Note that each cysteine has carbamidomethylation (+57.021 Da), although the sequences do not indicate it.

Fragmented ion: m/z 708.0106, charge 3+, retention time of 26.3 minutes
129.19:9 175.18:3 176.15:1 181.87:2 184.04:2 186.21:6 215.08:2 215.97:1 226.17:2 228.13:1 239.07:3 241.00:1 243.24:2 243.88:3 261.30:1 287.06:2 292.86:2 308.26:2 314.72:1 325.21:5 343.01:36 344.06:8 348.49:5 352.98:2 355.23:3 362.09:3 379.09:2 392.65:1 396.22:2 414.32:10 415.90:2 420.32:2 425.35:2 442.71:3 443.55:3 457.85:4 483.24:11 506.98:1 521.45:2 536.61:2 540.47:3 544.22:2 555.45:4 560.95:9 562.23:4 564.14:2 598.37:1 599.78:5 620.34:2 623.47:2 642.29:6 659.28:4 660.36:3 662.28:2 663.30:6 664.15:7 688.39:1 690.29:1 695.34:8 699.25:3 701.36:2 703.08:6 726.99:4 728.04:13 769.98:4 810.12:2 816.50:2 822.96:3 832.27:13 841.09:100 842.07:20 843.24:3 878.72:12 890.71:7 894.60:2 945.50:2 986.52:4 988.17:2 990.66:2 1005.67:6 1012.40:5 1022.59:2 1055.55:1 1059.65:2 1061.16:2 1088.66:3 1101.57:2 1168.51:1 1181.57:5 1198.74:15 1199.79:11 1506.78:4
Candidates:
- VDQVPEGAKPN(+0.98)GAAQPAGSGDR (0.95)
PTMs: deamidation on N11
Chemical formula: C87H140N28O34
Precursor error: +0.6 ppm
Bond coverage: 11 of 21
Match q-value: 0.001
Observed mass: 2121.010 Da
Identified fragments: 175.18 -> y1, 325.21 -> b3-H2O, 343.01 -> b3, 414.32 -> a4, 544.22 -> y6-H2O, 560.95 -> y18^3, 562.23 -> y6, 599.78 -> y13^2, 642.29 -> y7-NH3, 659.28 -> y7, 664.15 -> y14^2, 699.25 -> y15^2, 728.04 -> y16^2, 816.50 -> b17^2, 832.27 -> y18-H2O^2 or y18-NH3^2, 841.09 -> y18^2, 890.71 -> y19^2, 986.52 -> y11, 1198.74 -> y13, 1199.79 -> y13 iso1

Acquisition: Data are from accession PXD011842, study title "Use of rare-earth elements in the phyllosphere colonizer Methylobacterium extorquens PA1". The sample is from Methylorubrum extorquens PA1. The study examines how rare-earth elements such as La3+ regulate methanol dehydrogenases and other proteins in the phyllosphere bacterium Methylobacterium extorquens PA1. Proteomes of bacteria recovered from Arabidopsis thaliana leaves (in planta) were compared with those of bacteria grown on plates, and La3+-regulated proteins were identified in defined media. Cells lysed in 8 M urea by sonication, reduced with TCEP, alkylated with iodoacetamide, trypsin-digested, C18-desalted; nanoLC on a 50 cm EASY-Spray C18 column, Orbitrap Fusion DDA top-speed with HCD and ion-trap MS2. Conditions of this sample: strain: PA1; material: bacterial cells; setting: in planta (Arabidopsis thaliana phyllosphere). Protease used: trypsin. Fragmentation: HCD; instrument: Orbitrap Fusion. MS2 resolution: low (0.5 m/z tolerance).